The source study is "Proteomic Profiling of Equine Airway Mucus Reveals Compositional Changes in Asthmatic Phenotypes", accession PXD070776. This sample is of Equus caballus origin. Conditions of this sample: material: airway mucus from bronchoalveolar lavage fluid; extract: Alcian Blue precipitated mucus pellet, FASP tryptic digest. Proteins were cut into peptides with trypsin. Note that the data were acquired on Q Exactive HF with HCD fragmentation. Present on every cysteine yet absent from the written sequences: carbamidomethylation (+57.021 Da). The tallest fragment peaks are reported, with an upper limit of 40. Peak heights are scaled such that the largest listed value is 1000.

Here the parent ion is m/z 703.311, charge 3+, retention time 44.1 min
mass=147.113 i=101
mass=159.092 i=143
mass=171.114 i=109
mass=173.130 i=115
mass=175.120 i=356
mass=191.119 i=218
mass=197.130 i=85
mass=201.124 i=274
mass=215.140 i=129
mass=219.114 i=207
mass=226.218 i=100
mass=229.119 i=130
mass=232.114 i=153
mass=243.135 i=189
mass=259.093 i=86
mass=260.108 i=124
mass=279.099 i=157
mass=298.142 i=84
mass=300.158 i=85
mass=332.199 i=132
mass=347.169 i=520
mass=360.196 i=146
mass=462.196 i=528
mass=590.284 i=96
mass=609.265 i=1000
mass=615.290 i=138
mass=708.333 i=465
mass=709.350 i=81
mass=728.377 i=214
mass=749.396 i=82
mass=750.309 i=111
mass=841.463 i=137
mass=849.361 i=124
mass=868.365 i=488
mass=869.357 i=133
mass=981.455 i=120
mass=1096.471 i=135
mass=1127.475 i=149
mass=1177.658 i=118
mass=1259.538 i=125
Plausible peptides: {"AFLEECVYDLCVFN[Deamidated]GDR": "99%"}
Theoretical neutral mass: 2106.9027 Da; Intensity explained: 75%; Source protein: Fc gamma binding protein (FCGBP, A0A3Q2I7S8); Organism: Equus caballus; Measured neutral mass: 2106.911 Da; Stretches of unproven order: A1-F2, G15-D16
Peak identities:
* 175.120 = y1
* 191.119 = a2
* 201.124 = int. DL-CO
* 215.140 = int. LE-CO
* 219.114 = b2
* 229.119 = int. DL
* 232.114 = int. CV-CO
* 243.135 = int. LE
* 259.093 = int. EE
* 260.108 = int. CV
* 279.099 = int. YD
* 332.199 = b3
* 347.169 = y3
* 462.196 = y4
* 590.284 = b5
* 609.265 = y5
* 708.333 = y6
* 750.309 = b6
* 868.365 = y7
* 981.455 = y8
* 1096.471 = y9
* 1127.475 = b9
* 1259.538 = y10